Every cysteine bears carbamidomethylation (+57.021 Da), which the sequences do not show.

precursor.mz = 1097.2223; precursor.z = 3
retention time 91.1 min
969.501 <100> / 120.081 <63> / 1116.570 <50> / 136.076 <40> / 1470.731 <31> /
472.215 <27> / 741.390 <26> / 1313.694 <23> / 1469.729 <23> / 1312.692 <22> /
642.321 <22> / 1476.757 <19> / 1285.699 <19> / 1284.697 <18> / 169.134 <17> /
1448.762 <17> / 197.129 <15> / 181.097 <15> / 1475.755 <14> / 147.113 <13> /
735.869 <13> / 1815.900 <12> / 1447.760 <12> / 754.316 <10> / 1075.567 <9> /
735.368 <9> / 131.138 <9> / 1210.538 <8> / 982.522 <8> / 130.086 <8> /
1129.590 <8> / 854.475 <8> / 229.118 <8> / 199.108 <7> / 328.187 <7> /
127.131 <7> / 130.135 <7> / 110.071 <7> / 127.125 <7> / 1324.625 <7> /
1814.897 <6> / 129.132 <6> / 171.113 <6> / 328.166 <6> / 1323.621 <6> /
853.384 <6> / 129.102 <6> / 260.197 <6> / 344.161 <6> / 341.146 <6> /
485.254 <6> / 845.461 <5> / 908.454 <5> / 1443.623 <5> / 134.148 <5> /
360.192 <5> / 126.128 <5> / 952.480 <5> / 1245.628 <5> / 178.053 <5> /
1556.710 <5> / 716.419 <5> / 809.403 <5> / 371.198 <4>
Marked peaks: 147.11 is y1 | 260.20 is y2 | 716.42 is y6 | 845.46 is y7 | 982.52 is y8 | 1129.59 is y9 | 1469.73 is y12 | 735.37 is y12++ | 1814.90 is y15 | 472.22 is b4 | 642.32 is b6 | 741.39 is b7 | 371.20 is b7++ | 854.48 is b8 | 969.50 is b9 | 485.25 is b9++ | 1116.57 is b10 | 1312.69 is b12 | 1475.76 is b13 | 129.10 is y1-H2O | 130.09 is y1-NH3 | 952.48 is b9-NH3 | 1284.70 is a12 | 1447.76 is a13 | 169.13 is internal PV-CO | 171.11 is internal GI | 181.10 is internal PT-H2O | 197.13 is internal PV | 199.11 is internal PT | 229.12 is internal LD | 328.19 is internal VLD | 341.15 is internal PQD | 360.19 is internal PVY | 754.32 is internal PQDFHE | 110.07 is imm. H | 120.08 is imm. F | 136.08 is imm. Y | 735.87 is y12++ M+1 | 1285.70 is a12 M+1 | 1313.69 is b12 M+1 | 1448.76 is a13 M+1 | 1470.73 is y12 M+1 | 1476.76 is b13 M+1 | 1815.90 is y15 M+1
Putative IDs:
  RAEDGIVLDFPVYPTFPQDFHEVEDLIK (confidence 99%)
Chemical formula: C153H225N35O46 | Precursor error: +3.3 ppm | Matched intensity: 86% | Taxon: Mus musculus | Residues the ladder does not order: R1-D4, G5-I6, P11-V12, P14-F16, P17-D19, V23-L26

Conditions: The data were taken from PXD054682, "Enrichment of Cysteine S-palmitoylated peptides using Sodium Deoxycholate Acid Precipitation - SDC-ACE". Species in the dataset: Acyrthosiphon pisum and Mus musculus. Experimental condition: material: tissue membrane protein fraction (pooled TMT mix of six tissues); tmt channels: kidney, heart, brain, liver, brown adipose tissue, white adipose tissue (2 replicates each), tissue mixture; extract: SDC-ACE enriched de-palmitoylated peptides; method: TMTpro labelling, high pH RP fractionation, Orbitrap Exploris 480, HCD; fraction: high pH fraction 02. Peptides were generated by digestion with trypsin. The fragmentation method was HCD.